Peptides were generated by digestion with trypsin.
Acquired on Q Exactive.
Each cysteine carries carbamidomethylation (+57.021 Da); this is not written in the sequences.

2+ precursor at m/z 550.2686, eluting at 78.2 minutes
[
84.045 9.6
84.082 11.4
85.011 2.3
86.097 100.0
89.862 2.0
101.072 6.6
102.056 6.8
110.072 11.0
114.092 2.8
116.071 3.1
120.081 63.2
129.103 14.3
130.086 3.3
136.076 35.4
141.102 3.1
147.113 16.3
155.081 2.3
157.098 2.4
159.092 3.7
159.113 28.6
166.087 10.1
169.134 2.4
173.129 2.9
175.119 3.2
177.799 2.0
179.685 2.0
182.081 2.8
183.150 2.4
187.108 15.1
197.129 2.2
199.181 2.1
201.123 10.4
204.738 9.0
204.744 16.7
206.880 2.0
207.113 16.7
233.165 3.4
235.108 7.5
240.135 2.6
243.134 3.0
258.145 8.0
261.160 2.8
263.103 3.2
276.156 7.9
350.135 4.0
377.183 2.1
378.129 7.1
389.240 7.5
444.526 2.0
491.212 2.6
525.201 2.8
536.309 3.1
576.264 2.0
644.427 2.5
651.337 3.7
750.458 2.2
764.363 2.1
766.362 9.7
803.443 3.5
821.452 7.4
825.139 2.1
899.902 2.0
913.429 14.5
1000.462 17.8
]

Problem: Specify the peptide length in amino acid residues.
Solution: It has 9 residues.

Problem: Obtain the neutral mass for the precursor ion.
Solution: 1098.523 Da, which is the difference m/z − 1.00728 multiplied by 2.

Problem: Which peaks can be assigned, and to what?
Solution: y1 at 147.113 | y2 at 276.156 | y3 at 389.240 | y4 at 536.309 | y5 at 651.337 | y6 at 766.362 | y7 at 913.429 | y8 at 1000.462 | b2 at 187.108 | y1-H2O at 129.103 | y1-NH3 at 130.086 | y2-H2O at 258.145 | a2 at 159.113 | internal-SF-CO at 207.113 | internal-FL-CO at 233.165 | internal-SF at 235.108 | internal-LE at 243.134 | internal-FL at 261.160 | internal-FD at 263.103 | internal-SFD at 350.135 | internal-FDD at 378.129 | internal-DDFL at 491.212 | internal-FDDF at 525.201 | imm. E-H2O at 84.045 | imm. K-NH3 at 84.082 | imm. L/I at 86.097 | imm. E at 102.056 | imm. F at 120.081

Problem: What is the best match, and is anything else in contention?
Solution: VSFDDFLEK
Confidence: almost certain, 99%
Other candidates: n/a

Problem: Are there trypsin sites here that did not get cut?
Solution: None present.

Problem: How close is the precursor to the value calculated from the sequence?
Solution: The theoretical m/z is 550.2689, which gives an error of -0.6 ppm.

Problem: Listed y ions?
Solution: y1, y2, y3, y4, y5, y6, y7 and y8.